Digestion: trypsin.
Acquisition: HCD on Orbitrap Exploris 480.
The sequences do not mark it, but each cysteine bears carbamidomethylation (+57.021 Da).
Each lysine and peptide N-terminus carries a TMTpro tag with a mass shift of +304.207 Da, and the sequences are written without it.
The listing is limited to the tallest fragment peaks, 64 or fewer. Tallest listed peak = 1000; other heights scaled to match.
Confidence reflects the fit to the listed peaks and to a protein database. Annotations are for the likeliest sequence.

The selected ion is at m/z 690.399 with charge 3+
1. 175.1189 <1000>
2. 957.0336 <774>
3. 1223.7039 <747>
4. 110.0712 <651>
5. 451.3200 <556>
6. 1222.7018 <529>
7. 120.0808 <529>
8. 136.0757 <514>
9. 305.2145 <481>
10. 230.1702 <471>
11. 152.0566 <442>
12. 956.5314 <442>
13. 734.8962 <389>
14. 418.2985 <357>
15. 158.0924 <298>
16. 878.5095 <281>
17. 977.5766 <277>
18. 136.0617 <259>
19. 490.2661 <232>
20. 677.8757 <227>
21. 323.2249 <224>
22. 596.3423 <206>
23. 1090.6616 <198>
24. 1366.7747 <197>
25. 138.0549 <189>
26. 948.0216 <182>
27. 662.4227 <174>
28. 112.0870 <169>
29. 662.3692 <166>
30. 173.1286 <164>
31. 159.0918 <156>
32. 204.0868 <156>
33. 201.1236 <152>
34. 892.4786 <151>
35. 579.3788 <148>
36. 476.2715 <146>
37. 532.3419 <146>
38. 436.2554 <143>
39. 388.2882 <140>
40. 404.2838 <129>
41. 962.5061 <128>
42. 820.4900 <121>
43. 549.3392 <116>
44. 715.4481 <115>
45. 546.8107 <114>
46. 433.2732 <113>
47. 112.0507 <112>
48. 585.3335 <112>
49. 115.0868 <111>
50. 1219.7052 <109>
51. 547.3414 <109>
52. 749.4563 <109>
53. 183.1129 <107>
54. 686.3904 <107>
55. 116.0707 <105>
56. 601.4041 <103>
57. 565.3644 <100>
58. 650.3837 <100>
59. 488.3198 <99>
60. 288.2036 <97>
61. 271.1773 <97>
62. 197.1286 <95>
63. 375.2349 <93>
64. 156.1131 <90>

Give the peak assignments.
* 175.1189 = y1
* 120.0808 = imm F
* 136.0757 = imm Y
* 305.2145 = cleaved tag
* 734.8962 = b9^2
* 158.0924 = y1-NH3
* 878.5095 = y7
* 977.5766 = y8
* 490.2661 = b5^2
* 677.8757 = b8^2
* 596.3423 = b7^2
* 1090.6616 = y9
* 1366.7747 = y11
* 112.0870 = imm R-NH3
* 962.5061 = b5-NH3
* 715.4481 = y6
* 546.8107 = b6^2
* 433.2732 = b1
* 1219.7052 = y10
* 686.3904 = b3-NH3
* 601.4041 = y5
* 488.3198 = y4
* 288.2036 = y2
* 271.1773 = y2-NH3
* 375.2349 = y3

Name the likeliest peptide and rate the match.
1. QNRFEIVYNLLSLR [near certain]

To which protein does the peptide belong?
NADH dehydrogenase [ubiquinone] iron-sulfur protein 3, mitochondrial (NDUFS3, O75489), residues 123 to 136.

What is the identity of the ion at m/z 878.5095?
The peak at m/z 878.5095 belongs to y7, i.e. the last 7 residues (YNLLSLR), charge 1+.

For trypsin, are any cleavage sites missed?
1 missed: after R3.

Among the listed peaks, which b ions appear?
b1, b5, b6, b7, b8 and b9.